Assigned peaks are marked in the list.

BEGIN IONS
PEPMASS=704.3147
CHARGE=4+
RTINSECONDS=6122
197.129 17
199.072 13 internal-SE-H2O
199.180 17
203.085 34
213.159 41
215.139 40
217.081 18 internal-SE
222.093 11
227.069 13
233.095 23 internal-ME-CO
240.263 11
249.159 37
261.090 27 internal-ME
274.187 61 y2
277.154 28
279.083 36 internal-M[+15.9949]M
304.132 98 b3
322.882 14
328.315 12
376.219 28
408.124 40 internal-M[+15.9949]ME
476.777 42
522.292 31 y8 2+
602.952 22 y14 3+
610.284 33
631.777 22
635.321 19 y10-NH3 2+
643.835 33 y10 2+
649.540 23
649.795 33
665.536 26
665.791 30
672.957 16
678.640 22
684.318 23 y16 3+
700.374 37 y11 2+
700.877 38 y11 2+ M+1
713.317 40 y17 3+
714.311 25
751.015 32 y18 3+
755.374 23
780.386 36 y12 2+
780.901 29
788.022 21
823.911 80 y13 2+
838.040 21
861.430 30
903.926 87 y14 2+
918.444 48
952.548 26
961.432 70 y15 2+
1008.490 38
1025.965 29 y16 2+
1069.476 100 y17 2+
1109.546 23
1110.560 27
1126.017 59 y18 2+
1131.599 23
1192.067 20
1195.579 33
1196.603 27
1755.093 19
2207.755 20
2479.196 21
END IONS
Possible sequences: {"GVM[+15.9949]MELSEDC[+57.0215]SC[+57.0215]IQDRFHLSEVR": "strong, 95%"}
Mods: oxidation on M3, carbamidomethylation on C10 and carbamidomethylation on C12; Theoretical neutral mass: 2813.2241 Da; Error: +2.0 ppm; Bonds covered: 12 of 22; Observed mass: 2813.230 Da; Order not shown by the fragments: G1-M3, M4-E5, Q14-D15, R16-E21, V22-R23

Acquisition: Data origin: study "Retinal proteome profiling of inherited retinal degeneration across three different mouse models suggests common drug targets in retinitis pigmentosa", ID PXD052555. Species sampled: Mus musculus. Frozen retinas ground in liquid nitrogen, lysed in SDC buffer, reduced with TCEP, alkylated with chloroacetamide, digested with Lys-C and trypsin, desalted on C18; label-free DDA LC-MS/MS on Q Exactive, MaxQuant/MaxLFQ quantification. Digestion was done with trypsin. Acquisition details: instrument Q Exactive, fragmentation HCD.